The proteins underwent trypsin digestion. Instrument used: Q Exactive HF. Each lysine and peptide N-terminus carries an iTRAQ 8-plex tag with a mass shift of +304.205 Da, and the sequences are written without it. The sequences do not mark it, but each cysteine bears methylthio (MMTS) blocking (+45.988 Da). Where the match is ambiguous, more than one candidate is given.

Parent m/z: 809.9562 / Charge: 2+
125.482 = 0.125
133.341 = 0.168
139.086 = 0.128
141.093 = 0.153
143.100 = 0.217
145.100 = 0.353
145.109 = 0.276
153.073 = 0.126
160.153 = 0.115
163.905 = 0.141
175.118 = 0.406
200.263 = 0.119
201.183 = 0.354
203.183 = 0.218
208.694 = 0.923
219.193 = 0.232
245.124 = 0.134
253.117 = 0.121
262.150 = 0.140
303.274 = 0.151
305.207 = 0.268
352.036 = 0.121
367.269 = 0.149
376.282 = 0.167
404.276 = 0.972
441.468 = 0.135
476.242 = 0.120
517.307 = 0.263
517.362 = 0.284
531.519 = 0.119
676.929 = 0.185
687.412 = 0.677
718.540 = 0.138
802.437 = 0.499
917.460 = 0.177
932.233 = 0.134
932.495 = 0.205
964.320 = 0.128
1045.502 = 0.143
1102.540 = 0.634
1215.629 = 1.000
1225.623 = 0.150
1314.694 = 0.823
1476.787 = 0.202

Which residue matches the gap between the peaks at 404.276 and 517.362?
The gap comes to 113.086. The residue that fits is leucine or isoleucine (L/I), residue mass 113.084.

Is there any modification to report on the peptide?
No.

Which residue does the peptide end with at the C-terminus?
Arginine (R).

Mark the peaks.
mz,ion
175.118,y1
262.150,y2
517.307,y5
687.412,y7
802.437,y8
917.460,y9
1102.540,y11
1215.629,y12
404.276,b1
517.362,b2
932.495,b6
245.124,y2-NH3
376.282,a1

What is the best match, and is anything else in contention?
#1 VIGQDDAVAAISR, probability 99%

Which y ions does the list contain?
y1, y2, y5, y7, y8, y9, y11 and y12.